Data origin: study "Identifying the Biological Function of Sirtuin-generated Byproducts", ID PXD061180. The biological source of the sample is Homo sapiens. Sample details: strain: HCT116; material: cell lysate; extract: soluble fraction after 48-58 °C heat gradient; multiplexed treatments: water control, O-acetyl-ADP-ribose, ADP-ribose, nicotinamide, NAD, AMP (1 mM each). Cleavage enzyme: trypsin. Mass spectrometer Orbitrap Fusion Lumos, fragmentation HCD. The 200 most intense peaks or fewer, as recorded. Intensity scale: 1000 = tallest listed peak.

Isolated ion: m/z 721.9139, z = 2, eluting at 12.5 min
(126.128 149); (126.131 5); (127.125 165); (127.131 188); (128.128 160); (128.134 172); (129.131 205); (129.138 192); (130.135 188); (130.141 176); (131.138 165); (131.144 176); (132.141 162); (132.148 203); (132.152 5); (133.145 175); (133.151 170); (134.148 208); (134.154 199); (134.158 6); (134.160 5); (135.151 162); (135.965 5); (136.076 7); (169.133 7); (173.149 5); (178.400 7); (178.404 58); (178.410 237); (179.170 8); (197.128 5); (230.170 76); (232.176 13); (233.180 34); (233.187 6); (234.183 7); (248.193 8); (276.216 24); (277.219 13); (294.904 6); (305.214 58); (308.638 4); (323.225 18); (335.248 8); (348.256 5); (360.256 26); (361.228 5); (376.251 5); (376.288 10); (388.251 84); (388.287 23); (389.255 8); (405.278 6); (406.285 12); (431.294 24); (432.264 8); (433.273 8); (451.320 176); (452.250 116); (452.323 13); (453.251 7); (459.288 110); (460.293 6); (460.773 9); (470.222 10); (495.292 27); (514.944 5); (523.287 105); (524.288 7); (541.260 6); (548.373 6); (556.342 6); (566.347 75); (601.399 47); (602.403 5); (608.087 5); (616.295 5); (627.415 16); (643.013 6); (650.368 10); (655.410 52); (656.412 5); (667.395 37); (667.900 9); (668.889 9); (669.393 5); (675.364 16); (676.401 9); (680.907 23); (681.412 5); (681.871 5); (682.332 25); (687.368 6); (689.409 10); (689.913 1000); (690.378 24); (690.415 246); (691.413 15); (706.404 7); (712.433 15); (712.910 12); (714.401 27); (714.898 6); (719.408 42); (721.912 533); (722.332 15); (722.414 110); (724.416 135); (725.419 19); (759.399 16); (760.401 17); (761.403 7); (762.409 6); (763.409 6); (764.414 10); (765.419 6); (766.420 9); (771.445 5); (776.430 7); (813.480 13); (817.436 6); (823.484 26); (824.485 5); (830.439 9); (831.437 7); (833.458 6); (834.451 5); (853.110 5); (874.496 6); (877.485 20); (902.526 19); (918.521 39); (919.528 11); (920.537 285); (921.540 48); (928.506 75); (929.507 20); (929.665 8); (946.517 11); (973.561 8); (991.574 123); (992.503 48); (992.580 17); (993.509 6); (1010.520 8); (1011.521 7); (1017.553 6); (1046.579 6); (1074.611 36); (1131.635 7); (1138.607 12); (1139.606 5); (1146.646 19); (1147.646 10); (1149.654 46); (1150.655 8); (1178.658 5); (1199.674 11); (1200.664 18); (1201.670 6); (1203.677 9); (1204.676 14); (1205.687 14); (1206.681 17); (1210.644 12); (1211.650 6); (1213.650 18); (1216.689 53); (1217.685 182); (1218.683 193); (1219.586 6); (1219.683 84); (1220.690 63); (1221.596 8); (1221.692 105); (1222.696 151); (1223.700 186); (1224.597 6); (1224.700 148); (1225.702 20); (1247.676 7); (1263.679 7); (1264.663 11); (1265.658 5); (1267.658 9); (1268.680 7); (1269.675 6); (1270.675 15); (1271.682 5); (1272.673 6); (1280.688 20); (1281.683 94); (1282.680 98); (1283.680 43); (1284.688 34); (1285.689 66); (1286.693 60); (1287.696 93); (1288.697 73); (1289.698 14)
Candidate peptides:
#1 [+304.2071]-M[+15.9949]APVGTDK[+304.2071]	0.99
Molecular formula: C50[13C]14H109N11[15N]4O19S
Error: +2.5 ppm
Peak annotations: y(1)+ (451.320) | y(2)+ (566.347) | y(3)+ (667.395) | y(4)+ (724.416) | y(5)+ (823.484) | y(6)+ (920.537) | y(6)++ (460.773) | y(7)+ (991.574) | b(1)+ (452.250) | b(2)+ (523.287) | b(4)+ (719.408) | b(5)+ (776.430) | b(6)+ (877.485) | b(7)+ (992.503) | y(3)-NH3+ (650.368) | y(4)-H2O+ (706.404) | y(6)-H2O+ (902.526) | y(7)-H2O+ (973.561) | b(2)-CH4SO+ (459.288) | b(3)-CH4SO+ (556.342) | b(4)-CH4SO+ (655.410) | b(5)-CH4SO+ (712.433) | b(6)-CH4SO+ (813.480) | b(7)-CH4SO+ (928.506) | a(2)+ (495.292) | a(4)+ (691.413) | p-CH4SO++ (689.913) | p-H2O++ (712.910) | p++ (721.912) | int. PVGTD (470.222) | intact tag (305.214) | reporter ion (126.128) | reporter ion (126.131) | reporter ion (127.125) | reporter ion (127.131) | reporter ion (128.128) | reporter ion (128.134) | reporter ion (129.131) | reporter ion (129.138) | reporter ion (130.135) | reporter ion (130.141) | reporter ion (131.138) | reporter ion (131.144) | reporter ion (132.141) | reporter ion (132.148) | reporter ion (132.152) | reporter ion (133.145) | reporter ion (133.151) | reporter ion (134.148) | reporter ion (134.154) | reporter ion (134.158) | reporter ion (134.160) | reporter ion (135.151) | y(1)+ isotope (452.323) | b(1)+ isotope (453.251) | b(2)-CH4SO+ isotope (460.293) | b(2)+ isotope (524.288) | b(4)-CH4SO+ isotope (656.412) | p-CH4SO++ isotope (690.415) | p++ isotope (722.414) | y(4)+ isotope (725.419) | y(5)+ isotope (824.485) | y(6)+ isotope (921.540) | b(7)-CH4SO+ isotope (929.507) | y(7)+ isotope (992.580) | b(7)+ isotope (993.509)